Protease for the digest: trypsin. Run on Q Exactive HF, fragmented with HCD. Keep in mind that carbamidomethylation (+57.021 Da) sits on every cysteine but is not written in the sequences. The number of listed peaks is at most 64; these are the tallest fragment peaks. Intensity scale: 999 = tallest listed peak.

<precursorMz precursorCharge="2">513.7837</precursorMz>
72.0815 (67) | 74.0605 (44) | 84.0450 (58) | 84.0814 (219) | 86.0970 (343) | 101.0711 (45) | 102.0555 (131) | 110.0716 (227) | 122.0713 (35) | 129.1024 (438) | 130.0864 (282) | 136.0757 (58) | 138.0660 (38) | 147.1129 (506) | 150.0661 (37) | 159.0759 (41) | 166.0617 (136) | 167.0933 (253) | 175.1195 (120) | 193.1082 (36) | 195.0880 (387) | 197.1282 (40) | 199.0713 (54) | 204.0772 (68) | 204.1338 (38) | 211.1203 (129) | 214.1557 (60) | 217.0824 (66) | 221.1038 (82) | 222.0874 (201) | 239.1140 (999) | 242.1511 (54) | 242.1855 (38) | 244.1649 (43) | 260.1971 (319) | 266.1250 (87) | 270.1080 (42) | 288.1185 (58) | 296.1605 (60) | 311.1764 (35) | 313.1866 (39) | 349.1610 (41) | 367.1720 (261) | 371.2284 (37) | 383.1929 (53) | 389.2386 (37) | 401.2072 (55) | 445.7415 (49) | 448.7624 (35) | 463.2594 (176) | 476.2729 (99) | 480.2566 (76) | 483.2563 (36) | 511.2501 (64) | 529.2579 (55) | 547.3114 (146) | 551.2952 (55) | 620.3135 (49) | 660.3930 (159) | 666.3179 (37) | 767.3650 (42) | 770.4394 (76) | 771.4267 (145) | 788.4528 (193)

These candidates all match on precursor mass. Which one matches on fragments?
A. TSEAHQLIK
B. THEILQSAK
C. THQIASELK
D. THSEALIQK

It's C: THQIASELK. b and y ion matches: 4 for A, 4 for B, 13 for C and 4 for D.

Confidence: very strong
Ions assigned:
- 147.1129: y1 +K
- 260.1971: y2 +L
- 389.2386: y3 +E
- 476.2729: y4 +S
- 547.3114: y5 +A
- 660.3930: y6 +I
- 788.4528: y7 +Q
- 463.2594: y8^2+ +H
- 239.1140: b2 +TH
- 367.1720: b3 +Q
- 480.2566: b4 +I
- 551.2952: b5 +A
- 767.3650: b7 +SE
- 129.1024: y1-H2O
- 130.0864: y1-NH3
- 242.1855: y2-H2O
- 371.2284: y3-H2O
- 770.4394: y7-H2O
- 771.4267: y7-NH3
- 221.1038: b2-H2O
- 349.1610: b3-H2O
- 620.3135: b6-H2O
- 74.0605: a1
- 211.1203: a2
- 159.0759: internal AS
- 199.0713: internal SE-H2O
- 214.1557: internal QI-CO
- 217.0824: internal SE
- 242.1511: internal QI
- 266.1250: internal HQ
- 270.1080: internal ASE-H2O
- 288.1185: internal ASE
- 313.1866: internal QIA
- 84.0450: imm. E-H2O
- 84.0814: imm. K-NH3
- 86.0970: imm. L/I
- 101.0711: imm. Q
- 102.0555: imm. E
- 110.0716: imm. H